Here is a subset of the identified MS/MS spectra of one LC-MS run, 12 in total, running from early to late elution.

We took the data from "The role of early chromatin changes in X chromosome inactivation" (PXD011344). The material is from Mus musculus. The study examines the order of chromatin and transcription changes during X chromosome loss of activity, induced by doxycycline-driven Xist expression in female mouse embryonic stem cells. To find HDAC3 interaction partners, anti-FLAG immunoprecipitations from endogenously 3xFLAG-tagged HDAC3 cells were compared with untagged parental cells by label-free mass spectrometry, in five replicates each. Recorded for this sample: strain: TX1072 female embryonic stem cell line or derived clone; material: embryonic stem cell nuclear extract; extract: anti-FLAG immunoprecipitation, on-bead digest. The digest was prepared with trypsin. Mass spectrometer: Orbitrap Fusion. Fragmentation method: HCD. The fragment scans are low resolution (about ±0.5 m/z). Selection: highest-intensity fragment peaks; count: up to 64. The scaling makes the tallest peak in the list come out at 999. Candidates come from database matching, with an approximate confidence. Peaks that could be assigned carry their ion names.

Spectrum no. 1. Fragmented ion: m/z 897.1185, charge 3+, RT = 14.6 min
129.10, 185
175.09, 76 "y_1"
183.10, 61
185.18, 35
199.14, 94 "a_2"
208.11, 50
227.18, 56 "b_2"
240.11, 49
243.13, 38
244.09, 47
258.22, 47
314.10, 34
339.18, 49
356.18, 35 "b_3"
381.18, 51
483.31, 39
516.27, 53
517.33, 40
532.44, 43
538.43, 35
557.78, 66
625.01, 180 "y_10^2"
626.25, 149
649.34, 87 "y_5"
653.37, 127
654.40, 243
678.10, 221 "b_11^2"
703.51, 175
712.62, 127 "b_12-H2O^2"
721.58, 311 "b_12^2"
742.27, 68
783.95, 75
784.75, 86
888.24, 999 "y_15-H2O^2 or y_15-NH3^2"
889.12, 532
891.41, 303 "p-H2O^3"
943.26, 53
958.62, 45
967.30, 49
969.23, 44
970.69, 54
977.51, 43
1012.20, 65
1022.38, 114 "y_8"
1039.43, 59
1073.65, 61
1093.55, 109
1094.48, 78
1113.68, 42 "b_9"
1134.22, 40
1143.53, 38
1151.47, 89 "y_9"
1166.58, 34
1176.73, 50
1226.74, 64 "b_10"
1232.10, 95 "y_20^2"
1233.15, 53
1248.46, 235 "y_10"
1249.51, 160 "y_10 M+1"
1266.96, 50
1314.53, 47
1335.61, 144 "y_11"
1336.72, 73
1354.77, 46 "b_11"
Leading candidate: LIEKERQESLKSPEEEDQQAFR
Probability: 0.99
Also possible: none
Modified residues: none | Formula: C114H185N33O42 | From protein: Nestin (Nes, Q6P5H2) | Measured neutral mass: 2688.334 Da

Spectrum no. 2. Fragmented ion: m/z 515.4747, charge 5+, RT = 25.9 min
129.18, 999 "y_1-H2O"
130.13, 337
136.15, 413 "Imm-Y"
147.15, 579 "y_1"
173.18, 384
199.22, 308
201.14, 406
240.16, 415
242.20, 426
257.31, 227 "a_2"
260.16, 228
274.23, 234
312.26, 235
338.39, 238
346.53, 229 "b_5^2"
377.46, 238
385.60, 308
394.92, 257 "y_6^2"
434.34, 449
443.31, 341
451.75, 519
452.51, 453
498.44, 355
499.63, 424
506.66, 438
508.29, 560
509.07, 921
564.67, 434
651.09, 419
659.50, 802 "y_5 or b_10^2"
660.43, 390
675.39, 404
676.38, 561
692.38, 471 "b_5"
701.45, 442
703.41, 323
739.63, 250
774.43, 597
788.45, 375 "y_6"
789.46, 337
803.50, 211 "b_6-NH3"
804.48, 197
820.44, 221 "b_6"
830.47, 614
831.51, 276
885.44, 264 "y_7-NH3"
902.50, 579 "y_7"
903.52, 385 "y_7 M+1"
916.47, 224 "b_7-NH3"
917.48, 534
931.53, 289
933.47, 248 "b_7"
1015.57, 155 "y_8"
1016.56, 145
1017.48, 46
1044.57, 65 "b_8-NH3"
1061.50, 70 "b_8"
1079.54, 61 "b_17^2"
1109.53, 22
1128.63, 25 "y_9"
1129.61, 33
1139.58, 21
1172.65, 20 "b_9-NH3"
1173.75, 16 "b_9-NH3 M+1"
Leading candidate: QRYEDQLKQQQLLNEENLRK
Probability: 0.99
Also possible: none
Modified residues: none | Formula: C109H181N35O37 | From protein: ATPase family AAA domain-containing protein 3A (Atad3a, Q925I1) | Measured neutral mass: 2572.337 Da

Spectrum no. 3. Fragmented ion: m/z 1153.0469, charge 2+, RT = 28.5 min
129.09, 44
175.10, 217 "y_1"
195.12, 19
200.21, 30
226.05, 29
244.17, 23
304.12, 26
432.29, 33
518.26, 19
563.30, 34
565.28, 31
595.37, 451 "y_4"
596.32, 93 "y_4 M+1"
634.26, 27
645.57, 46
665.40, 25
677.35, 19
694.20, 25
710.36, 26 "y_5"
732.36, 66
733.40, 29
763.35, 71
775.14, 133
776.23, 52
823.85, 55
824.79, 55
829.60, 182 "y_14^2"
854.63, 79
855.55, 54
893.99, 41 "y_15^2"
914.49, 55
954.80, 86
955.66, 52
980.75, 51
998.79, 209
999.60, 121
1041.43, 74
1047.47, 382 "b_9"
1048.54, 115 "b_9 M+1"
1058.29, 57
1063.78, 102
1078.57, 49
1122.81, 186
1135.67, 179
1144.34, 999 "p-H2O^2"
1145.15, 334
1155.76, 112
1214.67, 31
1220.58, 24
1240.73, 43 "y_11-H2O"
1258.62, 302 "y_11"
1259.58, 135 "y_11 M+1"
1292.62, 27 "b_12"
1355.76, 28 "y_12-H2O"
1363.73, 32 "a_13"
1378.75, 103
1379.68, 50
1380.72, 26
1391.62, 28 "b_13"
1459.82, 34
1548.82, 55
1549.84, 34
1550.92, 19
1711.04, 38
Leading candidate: FGVQSERQDSSAVGFDYKER
Probability: 0.99
Also possible: none
Modified residues: none | Formula: C99H149N29O35 | From protein: Src substrate cortactin (Cttn, Q60598) | Measured neutral mass: 2304.079 Da

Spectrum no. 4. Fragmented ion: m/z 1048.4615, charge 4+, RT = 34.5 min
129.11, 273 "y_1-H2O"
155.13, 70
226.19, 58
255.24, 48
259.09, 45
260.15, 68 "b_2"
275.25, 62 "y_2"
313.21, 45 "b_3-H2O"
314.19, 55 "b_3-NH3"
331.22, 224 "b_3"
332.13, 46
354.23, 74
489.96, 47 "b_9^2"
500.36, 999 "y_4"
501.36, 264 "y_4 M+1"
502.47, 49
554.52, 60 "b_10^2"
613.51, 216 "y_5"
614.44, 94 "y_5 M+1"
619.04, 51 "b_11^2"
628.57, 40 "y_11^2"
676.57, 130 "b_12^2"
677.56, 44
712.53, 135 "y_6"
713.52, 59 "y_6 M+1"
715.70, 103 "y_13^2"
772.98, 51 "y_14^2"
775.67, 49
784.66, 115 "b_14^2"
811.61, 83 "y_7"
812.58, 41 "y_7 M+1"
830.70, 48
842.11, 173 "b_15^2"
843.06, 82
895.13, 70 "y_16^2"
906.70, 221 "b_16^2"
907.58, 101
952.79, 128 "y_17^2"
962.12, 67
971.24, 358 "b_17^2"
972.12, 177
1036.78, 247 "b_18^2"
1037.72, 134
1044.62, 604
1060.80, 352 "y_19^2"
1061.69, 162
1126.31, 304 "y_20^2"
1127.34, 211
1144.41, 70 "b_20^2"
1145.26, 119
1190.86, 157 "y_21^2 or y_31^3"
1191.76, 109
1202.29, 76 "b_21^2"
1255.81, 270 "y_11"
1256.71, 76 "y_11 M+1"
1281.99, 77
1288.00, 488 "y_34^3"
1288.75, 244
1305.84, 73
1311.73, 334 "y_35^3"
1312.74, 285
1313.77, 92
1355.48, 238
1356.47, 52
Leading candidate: KMAPPPKEVEEDSEDEEMSEDEDDSSGEEEVVIPQKK
Probability: 0.99
Also possible: none
Modified residues: none | Formula: C172H272N42O75S2 | From protein: Nucleolin (Ncl, P09405) | Measured neutral mass: 4189.817 Da

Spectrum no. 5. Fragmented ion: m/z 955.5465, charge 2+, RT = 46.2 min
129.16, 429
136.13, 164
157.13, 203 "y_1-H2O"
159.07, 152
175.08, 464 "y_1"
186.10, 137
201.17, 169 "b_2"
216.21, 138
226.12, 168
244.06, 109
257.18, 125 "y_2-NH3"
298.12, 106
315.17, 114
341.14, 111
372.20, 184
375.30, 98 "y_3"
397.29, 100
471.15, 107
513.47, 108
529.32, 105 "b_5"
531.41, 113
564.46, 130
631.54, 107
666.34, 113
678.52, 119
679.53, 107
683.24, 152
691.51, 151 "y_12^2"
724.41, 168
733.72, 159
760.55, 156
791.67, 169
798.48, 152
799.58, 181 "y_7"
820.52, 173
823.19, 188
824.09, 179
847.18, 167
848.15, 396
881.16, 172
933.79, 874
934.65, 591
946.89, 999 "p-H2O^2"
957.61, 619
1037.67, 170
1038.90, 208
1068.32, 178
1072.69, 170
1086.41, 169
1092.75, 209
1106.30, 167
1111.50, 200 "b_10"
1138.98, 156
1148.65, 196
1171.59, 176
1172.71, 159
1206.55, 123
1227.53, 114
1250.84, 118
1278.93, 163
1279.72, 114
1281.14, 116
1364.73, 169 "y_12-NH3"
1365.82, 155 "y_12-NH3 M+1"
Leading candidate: LSINTPNSRQPLTITVR
Probability: 0.90
Also possible: none
Modified residues: none | Formula: C82H144N26O26 | From protein: Complement C3 (C3, P01027) | Measured neutral mass: 1909.078 Da

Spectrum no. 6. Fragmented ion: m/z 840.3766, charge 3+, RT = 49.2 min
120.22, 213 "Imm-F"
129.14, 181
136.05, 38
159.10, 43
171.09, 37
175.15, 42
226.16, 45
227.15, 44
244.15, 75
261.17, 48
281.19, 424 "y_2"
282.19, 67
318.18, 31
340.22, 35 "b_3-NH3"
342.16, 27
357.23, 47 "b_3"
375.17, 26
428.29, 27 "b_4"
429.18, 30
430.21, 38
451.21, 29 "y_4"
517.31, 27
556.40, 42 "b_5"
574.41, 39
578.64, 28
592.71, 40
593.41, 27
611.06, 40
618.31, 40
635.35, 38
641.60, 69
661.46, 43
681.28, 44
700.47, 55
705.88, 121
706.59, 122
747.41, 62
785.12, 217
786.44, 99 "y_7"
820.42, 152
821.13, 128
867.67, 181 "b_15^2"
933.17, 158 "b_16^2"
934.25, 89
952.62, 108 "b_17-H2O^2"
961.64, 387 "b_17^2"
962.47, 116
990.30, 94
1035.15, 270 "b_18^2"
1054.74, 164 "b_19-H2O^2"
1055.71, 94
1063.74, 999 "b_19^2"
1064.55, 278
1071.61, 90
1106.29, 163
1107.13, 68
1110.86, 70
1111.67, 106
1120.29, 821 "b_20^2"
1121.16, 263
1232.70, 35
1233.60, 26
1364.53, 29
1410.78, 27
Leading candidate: KVEAKKEESEESEDDMGFGLFD
Probability: 0.90
Also possible: none
Modified residues: none | Formula: C107H163N25O43S | From protein: Large ribosomal subunit protein P1 (Rplp1, P47955) | Measured neutral mass: 2518.108 Da

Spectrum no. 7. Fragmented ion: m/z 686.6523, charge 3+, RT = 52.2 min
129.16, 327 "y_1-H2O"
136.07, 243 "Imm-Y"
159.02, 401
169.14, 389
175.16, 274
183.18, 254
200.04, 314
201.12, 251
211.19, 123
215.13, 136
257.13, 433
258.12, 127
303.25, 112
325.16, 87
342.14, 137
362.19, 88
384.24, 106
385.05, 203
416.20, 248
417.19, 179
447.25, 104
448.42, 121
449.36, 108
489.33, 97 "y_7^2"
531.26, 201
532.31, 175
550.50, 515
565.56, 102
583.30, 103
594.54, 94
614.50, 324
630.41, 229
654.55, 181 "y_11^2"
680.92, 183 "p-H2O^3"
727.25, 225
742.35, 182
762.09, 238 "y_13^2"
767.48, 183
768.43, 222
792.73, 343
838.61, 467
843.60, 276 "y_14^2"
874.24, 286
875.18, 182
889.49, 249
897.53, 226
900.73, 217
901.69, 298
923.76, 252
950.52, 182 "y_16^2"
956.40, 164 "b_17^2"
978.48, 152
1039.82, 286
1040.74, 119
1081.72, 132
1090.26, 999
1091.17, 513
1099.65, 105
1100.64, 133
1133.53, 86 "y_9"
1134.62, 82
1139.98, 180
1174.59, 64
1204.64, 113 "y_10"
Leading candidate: SAVDYNTCAGVWSQDKWK
Probability: 0.90
Also possible: none
Modified residues: none | Formula: C91H132N24O29S | From protein: YTH domain-containing family protein 2 (Ythdf2, Q91YT7) | Measured neutral mass: 2056.935 Da

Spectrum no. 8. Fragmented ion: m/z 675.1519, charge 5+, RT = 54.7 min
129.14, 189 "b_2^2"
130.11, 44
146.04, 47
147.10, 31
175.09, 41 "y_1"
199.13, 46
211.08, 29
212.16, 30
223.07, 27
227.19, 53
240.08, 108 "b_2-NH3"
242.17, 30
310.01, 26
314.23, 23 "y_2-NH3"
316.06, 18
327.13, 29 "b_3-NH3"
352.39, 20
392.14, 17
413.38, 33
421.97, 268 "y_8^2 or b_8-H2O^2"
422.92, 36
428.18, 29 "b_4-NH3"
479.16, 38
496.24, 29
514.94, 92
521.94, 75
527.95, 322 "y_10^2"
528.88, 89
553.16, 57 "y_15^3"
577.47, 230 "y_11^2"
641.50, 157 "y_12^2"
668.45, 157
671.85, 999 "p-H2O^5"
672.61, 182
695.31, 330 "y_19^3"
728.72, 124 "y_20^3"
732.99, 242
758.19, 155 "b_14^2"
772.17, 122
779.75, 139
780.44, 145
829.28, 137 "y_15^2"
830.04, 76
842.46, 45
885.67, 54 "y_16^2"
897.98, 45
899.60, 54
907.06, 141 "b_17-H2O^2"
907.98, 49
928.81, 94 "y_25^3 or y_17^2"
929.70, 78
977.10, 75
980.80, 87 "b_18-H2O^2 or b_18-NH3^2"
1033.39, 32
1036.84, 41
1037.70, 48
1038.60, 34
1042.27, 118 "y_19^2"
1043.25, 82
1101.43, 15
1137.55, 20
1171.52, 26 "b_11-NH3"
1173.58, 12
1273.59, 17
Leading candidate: QQSTGSDRLSQTPESLDFLKVPDQGVAGVRR
Probability: 0.90
Also possible: none
Modified residues: none | Formula: C142H235N45O50 | From protein: Unconventional myosin-Ie (Myo1e, E9Q634) | Measured neutral mass: 3370.723 Da

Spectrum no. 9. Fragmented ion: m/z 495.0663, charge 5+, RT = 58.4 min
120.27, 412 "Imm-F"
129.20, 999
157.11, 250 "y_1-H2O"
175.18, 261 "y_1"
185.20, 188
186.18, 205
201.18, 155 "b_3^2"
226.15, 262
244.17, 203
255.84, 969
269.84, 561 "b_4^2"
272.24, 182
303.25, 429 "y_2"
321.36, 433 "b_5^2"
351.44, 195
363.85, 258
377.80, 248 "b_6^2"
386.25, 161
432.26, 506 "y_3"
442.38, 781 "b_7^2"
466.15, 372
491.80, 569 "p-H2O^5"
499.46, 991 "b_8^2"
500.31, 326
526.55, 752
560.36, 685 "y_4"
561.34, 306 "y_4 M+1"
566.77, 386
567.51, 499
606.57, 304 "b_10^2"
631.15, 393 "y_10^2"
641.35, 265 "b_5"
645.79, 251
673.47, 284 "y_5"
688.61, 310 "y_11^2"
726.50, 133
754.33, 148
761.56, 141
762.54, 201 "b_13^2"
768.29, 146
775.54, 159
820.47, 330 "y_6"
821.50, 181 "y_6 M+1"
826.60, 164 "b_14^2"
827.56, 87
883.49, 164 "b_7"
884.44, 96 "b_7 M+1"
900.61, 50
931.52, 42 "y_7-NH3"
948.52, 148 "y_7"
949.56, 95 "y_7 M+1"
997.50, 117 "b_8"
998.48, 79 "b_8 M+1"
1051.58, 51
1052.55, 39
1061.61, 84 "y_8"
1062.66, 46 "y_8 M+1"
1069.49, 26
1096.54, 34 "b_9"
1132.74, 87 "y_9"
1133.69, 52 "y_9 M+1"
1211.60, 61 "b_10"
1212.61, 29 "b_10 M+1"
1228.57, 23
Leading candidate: MRIHCLENVDKALQFLKEQR
Probability: 0.99
Also possible: none
Modified residues: none | Formula: C107H179N33O30S2 | Measured neutral mass: 2470.295 Da

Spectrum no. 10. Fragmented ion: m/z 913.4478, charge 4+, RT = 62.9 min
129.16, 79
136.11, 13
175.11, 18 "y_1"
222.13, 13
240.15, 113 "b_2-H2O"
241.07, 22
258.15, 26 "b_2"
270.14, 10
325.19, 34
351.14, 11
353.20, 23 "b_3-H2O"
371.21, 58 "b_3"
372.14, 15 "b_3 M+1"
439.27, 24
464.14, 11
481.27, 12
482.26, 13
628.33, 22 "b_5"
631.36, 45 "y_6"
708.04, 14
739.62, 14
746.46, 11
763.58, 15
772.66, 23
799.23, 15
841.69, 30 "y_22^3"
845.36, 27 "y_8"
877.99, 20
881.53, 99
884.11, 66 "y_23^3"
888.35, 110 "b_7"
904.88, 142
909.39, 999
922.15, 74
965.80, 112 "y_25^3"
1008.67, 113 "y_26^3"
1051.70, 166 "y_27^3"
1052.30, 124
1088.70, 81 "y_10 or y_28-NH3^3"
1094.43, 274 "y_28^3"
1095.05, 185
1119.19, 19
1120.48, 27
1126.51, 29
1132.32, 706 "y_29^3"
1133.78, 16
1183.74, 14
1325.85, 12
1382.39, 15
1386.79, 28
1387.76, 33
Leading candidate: EKLQEEMLQREEAESTLQSFRQDVDNASLAR
Probability: 0.99
Also possible: none
Modified residues: none | Formula: C151H248N46O57S | From protein: Vimentin (Vim, P20152) | Measured neutral mass: 3649.762 Da

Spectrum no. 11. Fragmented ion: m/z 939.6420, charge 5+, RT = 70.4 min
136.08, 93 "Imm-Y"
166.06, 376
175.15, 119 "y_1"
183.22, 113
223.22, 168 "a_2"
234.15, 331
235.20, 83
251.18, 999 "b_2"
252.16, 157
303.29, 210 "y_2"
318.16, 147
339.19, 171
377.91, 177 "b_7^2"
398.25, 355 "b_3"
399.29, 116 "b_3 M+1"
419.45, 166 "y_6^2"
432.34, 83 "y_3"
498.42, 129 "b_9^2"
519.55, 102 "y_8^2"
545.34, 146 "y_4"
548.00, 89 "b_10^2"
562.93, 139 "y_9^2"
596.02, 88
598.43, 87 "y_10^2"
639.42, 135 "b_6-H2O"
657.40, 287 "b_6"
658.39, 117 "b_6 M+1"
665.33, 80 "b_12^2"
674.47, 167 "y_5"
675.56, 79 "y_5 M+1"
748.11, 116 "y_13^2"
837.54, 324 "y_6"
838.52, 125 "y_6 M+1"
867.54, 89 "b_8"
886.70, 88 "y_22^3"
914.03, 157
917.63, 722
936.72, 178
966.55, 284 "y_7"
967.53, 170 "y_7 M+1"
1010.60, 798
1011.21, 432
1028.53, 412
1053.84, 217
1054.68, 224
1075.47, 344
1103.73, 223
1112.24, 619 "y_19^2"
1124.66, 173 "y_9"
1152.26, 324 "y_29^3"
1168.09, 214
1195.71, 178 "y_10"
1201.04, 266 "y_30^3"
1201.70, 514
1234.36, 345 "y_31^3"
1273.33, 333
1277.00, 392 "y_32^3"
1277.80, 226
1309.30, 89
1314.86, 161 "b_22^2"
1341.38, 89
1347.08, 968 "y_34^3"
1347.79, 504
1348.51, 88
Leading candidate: IHFSTAPIQVFSTYSNEDYDRRNEDVDPMAASAEYELEKR
Probability: 0.99
Also possible: none
Modified residues: none | Formula: C204H305N55O71S | From protein: Neurabin-2 (Ppp1r9b, Q6R891) | Measured neutral mass: 4693.174 Da

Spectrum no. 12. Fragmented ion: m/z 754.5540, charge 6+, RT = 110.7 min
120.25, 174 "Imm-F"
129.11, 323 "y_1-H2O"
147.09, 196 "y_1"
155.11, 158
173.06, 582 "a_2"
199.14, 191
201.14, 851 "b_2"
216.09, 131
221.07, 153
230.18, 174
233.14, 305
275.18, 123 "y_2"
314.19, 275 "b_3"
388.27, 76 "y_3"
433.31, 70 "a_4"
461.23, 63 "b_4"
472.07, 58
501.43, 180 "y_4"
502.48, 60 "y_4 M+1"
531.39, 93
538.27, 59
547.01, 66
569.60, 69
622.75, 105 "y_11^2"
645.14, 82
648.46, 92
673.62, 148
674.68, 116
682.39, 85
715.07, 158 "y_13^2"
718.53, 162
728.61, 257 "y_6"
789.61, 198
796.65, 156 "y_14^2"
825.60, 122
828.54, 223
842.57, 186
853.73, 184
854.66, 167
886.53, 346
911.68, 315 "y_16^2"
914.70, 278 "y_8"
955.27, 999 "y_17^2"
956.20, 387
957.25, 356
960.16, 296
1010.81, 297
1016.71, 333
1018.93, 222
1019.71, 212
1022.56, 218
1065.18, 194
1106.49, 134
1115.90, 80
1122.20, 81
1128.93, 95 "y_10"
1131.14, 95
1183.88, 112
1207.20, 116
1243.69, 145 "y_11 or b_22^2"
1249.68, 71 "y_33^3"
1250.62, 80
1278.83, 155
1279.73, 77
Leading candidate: AELFTQSCADLDKWLHGLESQIQSDDYGKDLTSVNILLKK
Probability: 0.90
Also possible: none
Modified residues: none | Formula: C200H317N51O66S | From protein: Spectrin beta chain, non-erythrocytic 1 (Sptbn1, Q62261) | Measured neutral mass: 4521.280 Da